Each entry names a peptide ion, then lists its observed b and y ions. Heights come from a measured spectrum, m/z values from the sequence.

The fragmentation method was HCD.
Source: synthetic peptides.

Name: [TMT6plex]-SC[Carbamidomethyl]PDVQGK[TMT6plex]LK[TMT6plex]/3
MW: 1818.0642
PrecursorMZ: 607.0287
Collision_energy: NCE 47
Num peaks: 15
317.202 62 b(1)
376.276 66 y(1)
423.812 3 y(3)++
452.323 11 y(4)++
477.233 59 b(2)
489.360 36 y(2)
516.352 7 y(5)++
565.887 16 y(6)++
665.863 4 b(8)++
671.927 9 y(8)++
689.313 100 b(4)
788.381 14 b(5)
903.639 11 y(4)
916.440 9 b(6)
973.461 3 b(7)

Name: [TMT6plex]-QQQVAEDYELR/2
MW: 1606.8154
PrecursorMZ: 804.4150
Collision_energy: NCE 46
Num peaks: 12
175.119 100 y(1)
288.203 78 y(2)
358.229 61 b(1)
417.246 6 y(3)
486.287 49 b(2)
580.309 50 y(4)
614.346 59 b(3)
695.336 8 y(5)
713.414 19 b(4)
784.451 8 b(5)
895.416 6 y(7)
1028.521 16 b(7)

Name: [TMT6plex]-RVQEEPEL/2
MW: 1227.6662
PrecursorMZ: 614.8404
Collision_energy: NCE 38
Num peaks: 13
132.102 8 y(1)
261.145 7 y(2)
358.197 47 y(3)
371.724 34 b(4)++
386.271 11 b(1)
436.245 100 b(5)++
484.772 64 b(6)++
485.340 4 b(2)
549.293 69 b(7)++
613.398 5 b(3)
742.441 18 b(4)
871.484 40 b(5)
1097.579 7 b(7)